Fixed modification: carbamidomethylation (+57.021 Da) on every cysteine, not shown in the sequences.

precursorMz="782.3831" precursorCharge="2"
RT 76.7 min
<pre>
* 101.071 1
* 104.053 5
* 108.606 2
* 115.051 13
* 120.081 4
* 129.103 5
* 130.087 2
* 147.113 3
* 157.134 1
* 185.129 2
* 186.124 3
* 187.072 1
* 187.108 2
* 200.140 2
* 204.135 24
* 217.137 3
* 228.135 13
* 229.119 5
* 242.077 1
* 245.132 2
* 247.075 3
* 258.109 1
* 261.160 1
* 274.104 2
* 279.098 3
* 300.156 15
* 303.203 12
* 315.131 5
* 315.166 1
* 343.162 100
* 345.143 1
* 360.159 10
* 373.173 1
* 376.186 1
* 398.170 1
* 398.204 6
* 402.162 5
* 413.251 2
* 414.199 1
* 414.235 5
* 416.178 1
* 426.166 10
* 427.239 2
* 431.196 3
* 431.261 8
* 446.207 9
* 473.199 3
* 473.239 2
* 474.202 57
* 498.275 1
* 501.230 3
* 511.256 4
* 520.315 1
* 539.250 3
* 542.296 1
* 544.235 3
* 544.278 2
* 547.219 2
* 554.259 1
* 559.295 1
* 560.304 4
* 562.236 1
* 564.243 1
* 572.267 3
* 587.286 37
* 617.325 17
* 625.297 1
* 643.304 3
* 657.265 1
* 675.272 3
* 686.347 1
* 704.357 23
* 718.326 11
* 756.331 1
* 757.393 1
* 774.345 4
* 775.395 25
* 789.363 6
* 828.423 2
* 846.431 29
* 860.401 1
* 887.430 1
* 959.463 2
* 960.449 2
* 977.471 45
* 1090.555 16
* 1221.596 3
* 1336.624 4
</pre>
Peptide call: [Carbamyl]-ALDMIMAASGEQVGK
Match confidence: fairly confident
Elemental formula: C64H110N18O23S2
Calculated monoisotopic mass: 1562.7433 Da
Precursor mass error: +5.4 ppm
Cleavages seen: 14 of 14
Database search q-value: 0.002
Order taken from the database: none
Fragment matches: {"101.071": "immonium Q", "104.053": "immonium M", "115.051": "b1", "129.103": "y1-18", "130.087": "y1-17", "147.113": "y1", "186.124": "y2-18", "187.072": "int(GE)", "187.108": "y2-17", "200.140": "a2", "204.135": "y2", "217.137": "int(MI-28)", "228.135": "b2", "229.119": "int(LD)", "245.132": "int(MI)", "247.075": "int(DM)", "258.109": "int(EQ)", "274.104": "int(SGE)", "303.203": "y3", "315.131": "int(GEQ)", "315.166": "a3", "343.162": "b3", "345.143": "int(ASGE)", "360.159": "int(LDM)", "402.162": "int(SGEQ)", "413.251": "y4-18", "414.199": "int(GEQV)", "414.235": "y4-17", "431.261": "y4", "446.207": "a4", "473.239": "int(LDMI)", "474.202": "b4", "542.296": "y5-18", "559.295": "a5", "560.304": "y5", "587.286": "b5", "617.325": "y6", "686.347": "y7-18", "704.357": "y7", "718.326": "b6", "775.395": "y8", "789.363": "b7", "828.423": "y9-18", "846.431": "y9", "860.401": "b8", "959.463": "y10-18", "960.449": "y10-17", "977.471": "y10", "1090.555": "y11", "1221.596": "y12", "1336.624": "y13"}

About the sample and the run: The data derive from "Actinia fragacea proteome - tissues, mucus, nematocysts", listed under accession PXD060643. The sample comes from Actinia fragacea. Sample details: extract: SDT buffer protein extract, trypsin digest. Protease: trypsin. The instrument in this experiment was Q Exactive HF; ions were fragmented by HCD.